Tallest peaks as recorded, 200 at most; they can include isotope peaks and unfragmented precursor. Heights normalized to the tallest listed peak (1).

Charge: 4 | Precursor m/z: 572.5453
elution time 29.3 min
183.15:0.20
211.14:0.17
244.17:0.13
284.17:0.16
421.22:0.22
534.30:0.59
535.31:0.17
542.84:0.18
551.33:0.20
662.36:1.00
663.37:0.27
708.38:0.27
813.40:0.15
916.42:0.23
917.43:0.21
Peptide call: RYTIQPLFSQGSNSPNNVHK
Match confidence: 90%
Mods: none; Organism: Saccharomyces cerevisiae; Observed mass: 2286.152 Da
Interpreted peaks: int(PL-CO) 183.15; int(PL) 211.14; y2 284.17; b3 421.22; b4 534.30; b4+i 535.31; b5 662.36; b5+i 663.37; y6 708.38; y15^2 813.40

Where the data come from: Material from Saccharomyces cerevisiae was analysed. Sample conditions: strain: BY4741; material: cells; genotype: ARD1-protein A tagged; treatment: bait Ard1p (NatA); extract: IgG affinity purification of translating ribosomes (sel-TRAP). Protease: trypsin. Precursors were fragmented using HCD; instrument: Q Exactive.